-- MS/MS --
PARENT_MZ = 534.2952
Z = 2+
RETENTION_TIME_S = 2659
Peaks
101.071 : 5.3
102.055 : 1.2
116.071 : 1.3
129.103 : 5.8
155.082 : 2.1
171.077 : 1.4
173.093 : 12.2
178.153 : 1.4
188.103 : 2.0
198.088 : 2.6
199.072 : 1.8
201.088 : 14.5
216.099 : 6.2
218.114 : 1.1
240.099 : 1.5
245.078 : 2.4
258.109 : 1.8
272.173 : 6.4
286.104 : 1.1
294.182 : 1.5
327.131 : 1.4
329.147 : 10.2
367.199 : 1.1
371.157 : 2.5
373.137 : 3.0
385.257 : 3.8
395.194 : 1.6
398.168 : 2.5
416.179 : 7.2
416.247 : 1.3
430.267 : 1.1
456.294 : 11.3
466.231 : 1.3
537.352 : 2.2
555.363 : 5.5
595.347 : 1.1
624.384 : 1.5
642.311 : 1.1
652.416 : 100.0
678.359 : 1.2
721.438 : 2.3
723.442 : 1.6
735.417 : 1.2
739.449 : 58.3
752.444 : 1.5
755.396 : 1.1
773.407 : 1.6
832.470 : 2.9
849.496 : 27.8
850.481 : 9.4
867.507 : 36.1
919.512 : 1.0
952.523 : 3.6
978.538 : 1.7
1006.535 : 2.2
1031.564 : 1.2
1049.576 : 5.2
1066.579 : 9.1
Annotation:
116.071  y(1) +P
272.173  y(2) +R
385.257  y(3) +I
555.363  y(5) +LG
652.416  y(6) +P
739.449  y(7) +S
329.147  b(3) +QAE
416.179  b(4) +S
952.523  b(9)
721.438  y(7)-H2O
850.481  y(8)-H2O
398.168  b(4)-H2O
101.071  a(1)
173.093  int. AE-CO
201.088  int. AE
537.352  int. PLGIR
102.055  E immonium
Candidate peptides:
1) QAESPLGIRP: 99%
Mods: none
Formula: C46H78N14O15
Precursor error: -1.2 ppm
Intensity explained: 61%
From protein: Leucine--tRNA ligase, cytoplasmic (LARS1, Q9P2J5)
Location: 618-627
Protein's organism: Homo sapiens
Precursor neutral mass: 1066.576 Da
Stretches of unproven order: Q1-E3, L6-G7

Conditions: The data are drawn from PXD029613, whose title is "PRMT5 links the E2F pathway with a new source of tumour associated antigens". The biological material was derived from Homo sapiens. Sample details: strain: HCT116; material: colon cancer cells. Keep in mind that nobody digested this sample with a protease before measuring it. Measurements were performed with Orbitrap Fusion Lumos as the instrument.